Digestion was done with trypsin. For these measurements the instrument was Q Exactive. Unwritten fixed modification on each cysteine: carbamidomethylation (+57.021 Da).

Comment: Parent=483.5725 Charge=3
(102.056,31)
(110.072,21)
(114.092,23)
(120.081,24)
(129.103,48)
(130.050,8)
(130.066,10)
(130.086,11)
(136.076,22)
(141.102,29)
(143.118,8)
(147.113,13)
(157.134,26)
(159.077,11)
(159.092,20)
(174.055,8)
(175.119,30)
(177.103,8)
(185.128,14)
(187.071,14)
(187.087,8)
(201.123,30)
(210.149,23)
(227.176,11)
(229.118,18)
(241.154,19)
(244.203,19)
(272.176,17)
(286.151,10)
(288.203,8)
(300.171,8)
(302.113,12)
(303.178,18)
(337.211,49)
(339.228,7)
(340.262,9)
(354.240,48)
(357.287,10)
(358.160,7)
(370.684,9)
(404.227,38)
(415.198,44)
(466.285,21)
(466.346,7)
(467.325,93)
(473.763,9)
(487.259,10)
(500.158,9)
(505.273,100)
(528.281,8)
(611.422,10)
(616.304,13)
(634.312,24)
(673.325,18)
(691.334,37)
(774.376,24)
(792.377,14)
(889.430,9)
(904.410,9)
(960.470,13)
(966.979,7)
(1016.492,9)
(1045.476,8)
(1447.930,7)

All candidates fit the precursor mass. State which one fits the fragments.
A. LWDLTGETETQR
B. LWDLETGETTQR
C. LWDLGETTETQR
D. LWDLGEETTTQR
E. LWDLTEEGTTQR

Chosen: B (LWDLETGETTQR). Matches (b and y ions) = 8 for A, 11 for B, 8 for C, 8 for D and 9 for E.

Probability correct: 99%
Identified fragments: 102.056 = imm(E); 159.092 = imm(W); 175.119 = y1; 272.176 = a2; 286.151 = y2-NH3; 300.171 = b2; 303.178 = y2; 358.160 = internal DLE; 404.227 = y3; 415.198 = b3; 487.259 = y4-H2O; 505.273 = y4; 528.281 = b4; 616.304 = y5-H2O; 634.312 = y5; 673.325 = y6-H2O; 691.334 = y6; 774.376 = y7-H2O; 792.377 = y7; 904.410 = y8-NH3; 1016.492 = y9-H2O; 1045.476 = b9